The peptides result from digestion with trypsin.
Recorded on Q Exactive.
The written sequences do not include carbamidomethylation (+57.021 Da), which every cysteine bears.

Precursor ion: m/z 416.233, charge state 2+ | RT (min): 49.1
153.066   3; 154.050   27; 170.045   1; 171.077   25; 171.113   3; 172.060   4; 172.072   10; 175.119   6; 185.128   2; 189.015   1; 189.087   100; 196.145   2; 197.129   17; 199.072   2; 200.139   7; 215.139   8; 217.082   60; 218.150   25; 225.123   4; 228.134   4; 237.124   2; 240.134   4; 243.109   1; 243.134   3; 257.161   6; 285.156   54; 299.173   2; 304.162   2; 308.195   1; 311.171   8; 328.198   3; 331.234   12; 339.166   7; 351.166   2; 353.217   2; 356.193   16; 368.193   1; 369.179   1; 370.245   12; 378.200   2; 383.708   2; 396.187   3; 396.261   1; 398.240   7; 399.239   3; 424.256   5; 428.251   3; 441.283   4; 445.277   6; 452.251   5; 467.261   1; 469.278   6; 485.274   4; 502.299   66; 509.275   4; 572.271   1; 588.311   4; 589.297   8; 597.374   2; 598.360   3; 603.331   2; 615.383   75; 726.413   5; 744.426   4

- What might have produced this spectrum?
  SEIGNLAK (99%)

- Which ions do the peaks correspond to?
  y2 (218.150); y3 (331.234); y4 (445.277); y5 (502.299); y6 (615.383); y6²⁺ (308.195); y7 (744.426); b2 (217.082); y2-H2O (200.139); y4-NH3 (428.251); y5-NH3 (485.274); y6-NH3 (598.360); y7-H2O (726.413); b2-H2O (199.072); b4-H2O (369.179); a2 (189.087); int(IG) (171.113); int(GN) (172.072); int(LA) (185.128); int(EI-CO) (215.139); int(EI-H2O) (225.123); int(NL) (228.134); int(EI) (243.134); int(IGN) (285.156); int(NLA) (299.173); int(GNLA) (356.193); int(IGNL) (398.240)

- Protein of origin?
  Probable transcarboxylase subunit (PA5435, Q9HTD1), residues 418 to 425.